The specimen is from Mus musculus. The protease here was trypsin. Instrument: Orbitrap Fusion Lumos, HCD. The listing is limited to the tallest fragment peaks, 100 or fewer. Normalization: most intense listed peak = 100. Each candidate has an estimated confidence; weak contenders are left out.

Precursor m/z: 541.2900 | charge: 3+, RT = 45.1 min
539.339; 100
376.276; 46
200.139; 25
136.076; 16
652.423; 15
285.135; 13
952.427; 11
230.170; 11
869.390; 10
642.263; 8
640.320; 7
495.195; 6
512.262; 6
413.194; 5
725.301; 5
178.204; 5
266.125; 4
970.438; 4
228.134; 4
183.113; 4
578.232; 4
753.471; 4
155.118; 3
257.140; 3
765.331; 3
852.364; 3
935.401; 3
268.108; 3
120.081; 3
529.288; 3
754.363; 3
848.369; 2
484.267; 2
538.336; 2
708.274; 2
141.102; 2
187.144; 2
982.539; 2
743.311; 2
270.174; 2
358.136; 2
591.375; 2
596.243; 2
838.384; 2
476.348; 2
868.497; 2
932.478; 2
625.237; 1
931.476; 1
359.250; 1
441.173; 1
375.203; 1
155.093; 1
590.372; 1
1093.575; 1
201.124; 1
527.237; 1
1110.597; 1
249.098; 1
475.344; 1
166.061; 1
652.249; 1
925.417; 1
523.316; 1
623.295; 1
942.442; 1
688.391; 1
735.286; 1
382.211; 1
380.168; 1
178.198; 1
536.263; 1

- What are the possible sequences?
  1) NIFHQNDTIYK[TMT6plex] - almost certain, 99%

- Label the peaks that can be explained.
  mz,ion
539.339,y2
376.276,y1
200.139,a2
136.076,imm. Y
652.423,y3
285.135,FH internal
952.427,b8-H2O
230.170,intact tag
869.390,b7
640.320,b5
495.195,HQND internal
512.262,b4
413.194,FHQ internal
266.125,HQ internal
970.438,b8
228.134,b2
753.471,y4
257.140,FH-CO internal
852.364,b7-NH3
120.081,imm. F
754.363,b6
484.267,a4
982.539,y6
270.174,y2^2+
358.136,QND internal
868.497,y5
359.250,y1-NH3
375.203,b3
1093.575,y7-NH3
527.237,FHQN internal
1110.597,y7
623.295,b5-NH3
942.442,a8
380.168,HQN internal

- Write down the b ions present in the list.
  b2, b3, b4, b5, b6, b7 and b8.